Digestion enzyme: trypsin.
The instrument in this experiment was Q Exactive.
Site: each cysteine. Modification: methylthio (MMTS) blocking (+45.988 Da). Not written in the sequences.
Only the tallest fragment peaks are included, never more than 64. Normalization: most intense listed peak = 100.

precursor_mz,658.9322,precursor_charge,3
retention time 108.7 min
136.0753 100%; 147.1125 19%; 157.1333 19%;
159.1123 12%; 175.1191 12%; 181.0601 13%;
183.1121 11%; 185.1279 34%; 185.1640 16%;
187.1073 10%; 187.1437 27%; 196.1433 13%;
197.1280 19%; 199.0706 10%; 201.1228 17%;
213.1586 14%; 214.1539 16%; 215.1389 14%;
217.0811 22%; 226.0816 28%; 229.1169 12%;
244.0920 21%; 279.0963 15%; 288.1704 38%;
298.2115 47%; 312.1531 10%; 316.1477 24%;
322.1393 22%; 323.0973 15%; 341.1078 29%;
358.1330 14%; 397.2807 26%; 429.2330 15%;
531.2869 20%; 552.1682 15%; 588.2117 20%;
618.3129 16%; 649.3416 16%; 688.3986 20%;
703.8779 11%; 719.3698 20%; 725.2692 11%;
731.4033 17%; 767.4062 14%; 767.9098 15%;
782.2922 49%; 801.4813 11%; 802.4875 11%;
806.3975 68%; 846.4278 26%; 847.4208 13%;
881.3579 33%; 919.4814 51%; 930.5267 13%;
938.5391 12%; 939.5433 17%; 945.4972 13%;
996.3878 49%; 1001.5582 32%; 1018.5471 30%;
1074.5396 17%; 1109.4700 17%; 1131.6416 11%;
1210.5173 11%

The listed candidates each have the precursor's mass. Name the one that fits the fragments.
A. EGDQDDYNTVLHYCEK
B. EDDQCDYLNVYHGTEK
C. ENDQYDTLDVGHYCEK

C
Per candidate, the matched b and y ions number 3 for A, 1 for B and 9 for C.

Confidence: confident, 99%
Matched peaks: 136.08 [immonium Y]; 147.11 [y1]; 226.08 [b2-H2O]; 244.09 [b2]; 341.11 [b3-H2O]; 358.13 [internal NDQ]; 429.23 [internal TLDV]; 588.21 [y4]; 725.27 [y5]; 782.29 [y6]; 881.36 [y7]; 996.39 [y8]; 1109.47 [y9]; 1210.52 [y10]